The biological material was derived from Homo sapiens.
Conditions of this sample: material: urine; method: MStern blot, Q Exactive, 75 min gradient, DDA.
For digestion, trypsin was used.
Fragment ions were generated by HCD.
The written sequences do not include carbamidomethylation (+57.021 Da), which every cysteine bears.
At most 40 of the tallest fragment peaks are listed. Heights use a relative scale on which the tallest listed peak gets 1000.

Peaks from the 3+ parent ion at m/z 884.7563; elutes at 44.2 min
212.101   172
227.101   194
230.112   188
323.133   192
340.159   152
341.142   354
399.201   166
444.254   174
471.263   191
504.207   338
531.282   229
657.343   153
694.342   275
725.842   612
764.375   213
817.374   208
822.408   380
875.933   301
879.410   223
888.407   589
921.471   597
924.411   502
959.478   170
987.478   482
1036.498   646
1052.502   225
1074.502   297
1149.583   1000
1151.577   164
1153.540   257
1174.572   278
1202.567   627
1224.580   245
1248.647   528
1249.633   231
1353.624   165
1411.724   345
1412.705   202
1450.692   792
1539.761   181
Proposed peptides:
1) RSVQWCAVSQPEATKCFQWQR - 99%
Chemical formula: C115H174N36O33S2; Mass error: -0.6 ppm; From protein: Lactotransferrin (LTF, P02788); Taxon: Homo sapiens; Neutral mass: 2651.247 Da; Stretches of unproven order: R1-Q4, F17-R21
Explained peaks: internal-PE 227.101; b4 471.263; b5 657.343; y11(2+) 725.842; y5 764.375; b6 817.374; b7 888.407; y6 924.411; a8 959.478; b8 987.478; y7 1052.502; b9 1074.502; y8 1153.540; a10 1174.572; b10 1202.567; y9 1224.580; y10 1353.624; y11 1450.692